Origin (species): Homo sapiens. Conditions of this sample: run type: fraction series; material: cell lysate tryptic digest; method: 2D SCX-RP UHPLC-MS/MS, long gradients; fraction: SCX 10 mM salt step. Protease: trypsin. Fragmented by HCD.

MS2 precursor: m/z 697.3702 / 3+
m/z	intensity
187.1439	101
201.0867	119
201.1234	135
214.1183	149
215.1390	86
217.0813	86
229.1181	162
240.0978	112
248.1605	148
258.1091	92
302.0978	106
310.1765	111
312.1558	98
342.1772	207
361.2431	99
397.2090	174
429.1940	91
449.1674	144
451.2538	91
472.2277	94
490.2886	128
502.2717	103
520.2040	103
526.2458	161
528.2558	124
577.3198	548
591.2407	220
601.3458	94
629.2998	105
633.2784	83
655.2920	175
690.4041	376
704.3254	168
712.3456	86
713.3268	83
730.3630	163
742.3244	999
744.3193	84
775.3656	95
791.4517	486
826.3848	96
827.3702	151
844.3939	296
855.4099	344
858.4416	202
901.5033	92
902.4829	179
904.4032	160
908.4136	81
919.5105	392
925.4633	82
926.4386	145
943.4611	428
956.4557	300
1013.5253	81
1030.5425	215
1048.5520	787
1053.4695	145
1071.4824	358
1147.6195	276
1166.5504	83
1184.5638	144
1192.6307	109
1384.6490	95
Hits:
- VNQWTTNVVEQTLSQ[Deamidated]LTK (prob. 99%)
Modifications: deamidation on Q15
Mass error: +9.4 ppm
Share of listed intensity explained: 54%
Bond coverage: 14 of 17
Labelled peaks: 187.1439 internal TL-CO | 201.1234 internal LS | 214.1183 b2 | 215.1390 internal TL | 217.0813 internal SQ[Deamidated] | 229.1181 internal VE | 240.0978 internal EQ-H2O | 248.1605 y2 | 258.1091 internal EQ | 342.1772 b3 | 361.2431 y3 | 451.2538 y8-H2O(2+) | 490.2886 y4 | 528.2558 b4 | 577.3198 y5 | 629.2998 b5 | 690.4041 y6 | 712.3456 b6-H2O | 713.3268 b6-NH3 | 791.4517 y7 | 826.3848 b7-H2O | 827.3702 b7-NH3 | 844.3939 b7 | 901.5033 y8-H2O | 902.4829 y8-NH3 | 919.5105 y8 | 926.4386 b8-NH3 | 943.4611 b8 | 1030.5425 y9-H2O | 1048.5520 y9 | 1147.6195 y10